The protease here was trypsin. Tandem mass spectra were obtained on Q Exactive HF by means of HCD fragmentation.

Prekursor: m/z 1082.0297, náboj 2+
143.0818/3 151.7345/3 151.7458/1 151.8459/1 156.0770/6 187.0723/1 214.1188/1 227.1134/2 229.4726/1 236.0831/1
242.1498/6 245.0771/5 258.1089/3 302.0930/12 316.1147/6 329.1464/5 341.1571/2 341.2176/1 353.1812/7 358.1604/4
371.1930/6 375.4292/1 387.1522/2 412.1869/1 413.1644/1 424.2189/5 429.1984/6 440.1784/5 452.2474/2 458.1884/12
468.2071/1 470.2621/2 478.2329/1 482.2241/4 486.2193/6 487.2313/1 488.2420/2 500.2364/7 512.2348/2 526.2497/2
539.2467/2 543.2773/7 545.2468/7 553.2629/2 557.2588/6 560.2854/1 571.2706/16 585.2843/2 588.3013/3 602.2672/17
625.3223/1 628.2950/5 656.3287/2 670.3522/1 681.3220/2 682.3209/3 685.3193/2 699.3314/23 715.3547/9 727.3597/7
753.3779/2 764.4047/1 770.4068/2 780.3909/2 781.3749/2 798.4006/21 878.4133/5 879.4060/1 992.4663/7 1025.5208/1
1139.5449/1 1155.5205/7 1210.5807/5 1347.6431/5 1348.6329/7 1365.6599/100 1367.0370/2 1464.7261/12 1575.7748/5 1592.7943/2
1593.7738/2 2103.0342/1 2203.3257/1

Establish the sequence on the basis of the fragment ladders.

The precursor ion (m/z 1082.0297, charge 2+) has a neutral mass of 2162.045 Da.

y series from the C-terminal end, starting value H2O + H+ (19.018):
y1 156.0770: +137.0592 = H
y2 227.1134: +71.0364 = A
y3 341.1571: +114.0437 = N
y5 545.2468: +204.0897 = a gap that may be F + G (this step gives no order)
y6 602.2672: +57.0204 = G
y7 715.3547: +113.0875 = L/I
y8 878.4133: +163.0586 = Y
y9 992.4663: +114.0530 = N
y10 1155.5205: +163.0542 = Y
y12 1365.6599: +210.1394 = a gap that may be L/I + P (this step gives no order)
y13 1464.7261: +99.0662 = V
y14 1592.7943: +128.0682 = Q
The gap from the last y ion to the whole peptide (MH+) is 570.26, which corresponds to an unresolved gap

The b-ion series, read from the N-terminus, with a start of 1.007 (one proton):
b2 143.0818: +142.0745 = possibly A + A
b3 214.1188: +71.0370 = A
b4 329.1464: +115.0276 = D
b5 458.1884: +129.0420 = E
b6 571.2706: +113.0822 = L/I
b7 699.3314: +128.0608 = Q
b8 798.4006: +99.0692 = V

Together the steps give <142.0745>ADELQV<210.1394>YNYLG<204.0897>NAH, with each open stretch written as its mass. L stands for leucine or isoleucine, which have the same mass.

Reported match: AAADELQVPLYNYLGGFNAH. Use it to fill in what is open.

142.0745: AA, 142.074 by calculation
210.1394: PL, 210.137 by calculation
204.0897: GF, 204.090 by calculation
The peptide's calculated mass is 2162.043 Da.

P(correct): 99%
Marked peaks:
mz,ion
156.0770,y1
227.1134,y2
341.1571,y3
545.2468,y5
602.2672,y6
715.3547,y7
878.4133,y8
992.4663,y9
1155.5205,y10
1365.6599,y12
1464.7261,y13
1592.7943,y14
143.0818,b2
214.1188,b3
329.1464,b4
458.1884,b5
571.2706,b6
699.3314,b7
798.4006,b8
1348.6329,y12-NH3
1575.7748,y14-NH3
440.1784,b5-H2O
553.2629,b6-H2O
681.3220,b7-H2O
780.3909,b8-H2O
781.3749,b8-NH3
543.2773,a6
770.4068,a8
187.0723,internal AD
242.1498,internal LQ
245.0771,internal DE
258.1089,internal AAD
316.1147,internal ADE
341.2176,internal LQV
353.1812,internal ELQ-H2O
358.1604,internal DEL
371.1930,internal ELQ
387.1522,internal AADE
429.1984,internal ADEL
470.2621,internal ELQV
486.2193,internal DELQ